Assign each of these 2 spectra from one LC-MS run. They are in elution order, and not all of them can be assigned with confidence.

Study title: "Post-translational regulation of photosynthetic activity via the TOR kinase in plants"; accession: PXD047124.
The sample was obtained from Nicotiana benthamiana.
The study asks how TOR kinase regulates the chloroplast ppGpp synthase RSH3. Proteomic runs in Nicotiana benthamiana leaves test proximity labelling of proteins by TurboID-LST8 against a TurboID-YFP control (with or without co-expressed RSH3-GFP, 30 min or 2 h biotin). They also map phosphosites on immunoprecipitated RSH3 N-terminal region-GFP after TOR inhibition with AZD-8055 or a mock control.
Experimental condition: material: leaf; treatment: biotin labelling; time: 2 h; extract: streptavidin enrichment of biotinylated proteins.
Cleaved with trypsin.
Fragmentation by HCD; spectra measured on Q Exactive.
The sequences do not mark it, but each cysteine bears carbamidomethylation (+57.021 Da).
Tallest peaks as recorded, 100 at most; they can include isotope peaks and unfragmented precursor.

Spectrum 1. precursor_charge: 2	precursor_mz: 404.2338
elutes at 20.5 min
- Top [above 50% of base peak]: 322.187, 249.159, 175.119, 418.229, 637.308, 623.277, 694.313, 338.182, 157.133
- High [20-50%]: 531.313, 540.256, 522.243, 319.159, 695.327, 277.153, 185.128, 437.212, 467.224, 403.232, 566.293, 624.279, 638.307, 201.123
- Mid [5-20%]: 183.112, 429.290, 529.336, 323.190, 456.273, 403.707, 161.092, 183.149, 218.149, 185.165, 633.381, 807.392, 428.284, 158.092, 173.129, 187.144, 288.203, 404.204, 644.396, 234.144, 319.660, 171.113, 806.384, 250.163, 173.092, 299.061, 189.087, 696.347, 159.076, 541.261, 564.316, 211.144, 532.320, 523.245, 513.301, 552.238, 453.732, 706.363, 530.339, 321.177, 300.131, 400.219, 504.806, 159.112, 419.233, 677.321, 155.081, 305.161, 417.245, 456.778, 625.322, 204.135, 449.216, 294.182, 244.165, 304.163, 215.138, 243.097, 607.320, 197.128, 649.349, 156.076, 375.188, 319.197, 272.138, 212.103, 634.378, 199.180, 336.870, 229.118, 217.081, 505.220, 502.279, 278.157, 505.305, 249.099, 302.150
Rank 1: YLLPSSK, probability 85%
Fragment annotation: 234.144 is y2; 249.159 is a2; 250.163 is a2 iso1; 277.153 is b2; 278.157 is b2 iso1; 321.177 is y3; 400.219 is y4-H2O; 418.229 is y4; 419.233 is y4 iso1; 513.301 is y5-H2O; 531.313 is y5; 532.320 is y5 iso1; 644.396 is y6
Likely co-fragmented peptide: LAADDFR [z=2] - 175.119 is y1; 185.128 is b2; 322.187 is y2; 437.212 is y3; 552.238 is y4; 623.277 is y5; 694.313 is y6

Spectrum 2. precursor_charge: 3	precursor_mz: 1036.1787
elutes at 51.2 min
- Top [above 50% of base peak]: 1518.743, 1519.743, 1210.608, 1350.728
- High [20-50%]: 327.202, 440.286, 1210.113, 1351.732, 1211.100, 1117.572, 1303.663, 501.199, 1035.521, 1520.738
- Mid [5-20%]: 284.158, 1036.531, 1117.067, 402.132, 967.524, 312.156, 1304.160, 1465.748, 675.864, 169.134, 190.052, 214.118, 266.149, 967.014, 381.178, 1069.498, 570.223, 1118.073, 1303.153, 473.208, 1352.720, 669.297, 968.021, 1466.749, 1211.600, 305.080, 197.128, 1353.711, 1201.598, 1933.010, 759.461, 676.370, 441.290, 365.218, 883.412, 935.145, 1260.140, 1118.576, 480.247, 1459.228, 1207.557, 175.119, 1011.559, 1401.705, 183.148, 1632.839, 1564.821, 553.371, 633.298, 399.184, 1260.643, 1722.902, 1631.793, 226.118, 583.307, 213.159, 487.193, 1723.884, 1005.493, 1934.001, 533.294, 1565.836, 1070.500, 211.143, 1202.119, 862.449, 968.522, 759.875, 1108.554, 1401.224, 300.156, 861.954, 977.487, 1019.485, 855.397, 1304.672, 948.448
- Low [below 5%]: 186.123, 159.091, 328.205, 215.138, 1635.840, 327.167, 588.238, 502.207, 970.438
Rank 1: no peptide assigned